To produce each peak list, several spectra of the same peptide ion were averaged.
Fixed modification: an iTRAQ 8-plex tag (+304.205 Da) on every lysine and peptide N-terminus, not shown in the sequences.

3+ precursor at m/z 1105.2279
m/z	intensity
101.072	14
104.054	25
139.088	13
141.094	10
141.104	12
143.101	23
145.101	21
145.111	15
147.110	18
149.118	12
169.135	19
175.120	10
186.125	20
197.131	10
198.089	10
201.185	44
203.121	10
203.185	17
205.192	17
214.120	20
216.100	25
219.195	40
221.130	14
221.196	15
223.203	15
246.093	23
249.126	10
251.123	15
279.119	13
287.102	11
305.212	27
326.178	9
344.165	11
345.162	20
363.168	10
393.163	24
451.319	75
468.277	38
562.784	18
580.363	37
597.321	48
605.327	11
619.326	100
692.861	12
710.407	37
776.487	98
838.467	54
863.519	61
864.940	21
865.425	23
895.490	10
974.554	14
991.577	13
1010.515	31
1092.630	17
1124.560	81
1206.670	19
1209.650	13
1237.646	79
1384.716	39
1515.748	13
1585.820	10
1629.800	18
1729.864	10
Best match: YELQGDNIFMNVMTFNTQSPVEK, very high
Mods: only the fixed ones; Formula: C133[13C]14H229N35[15N]2O45S2; Calculated monoisotopic mass: 3312.6620 Da; Share of listed intensity explained: 69%; Source protein: N-acetylneuraminate anomerase NanQ (nanQ, P45424)
What each peak is: 451.319 y1 +K; 580.363 y2 +E; 776.487 y4 +PV; 863.519 y5 +S; 991.577 y6 +Q; 1092.630 y7 +T; 1206.670 y8 +N; 1585.820 y11 +MTF; 468.277 b1 +Y; 597.321 b2 +E; 710.407 b3 +L; 838.467 b4 +Q; 895.490 b5 +G; 1010.515 b6 +D; 1124.560 b7 +N; 1237.646 b8 +I; 1384.716 b9 +F; 1515.748 b10 +M; 1629.800 b11 +N; 974.554 y6-NH3; 1209.650 a8; 169.135 PV-CO internal; 186.125 NV-CO internal; 197.131 PV internal; 198.089 NT-H2O internal; 214.120 NV internal; 216.100 NT internal; 221.130 TF-CO internal; 246.093 MN internal; 249.126 TF internal; 251.123 FM-CO internal; 279.119 FM internal; 287.102 GDN internal; 326.178 PVE internal; 345.162 MNV internal; 363.168 TFN internal; 393.163 FMN internal; 101.072 immonium Q; 104.054 immonium M; 305.212 intact tag

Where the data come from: Sample: Escherichia coli. The peptide ions were fragmented by HCD.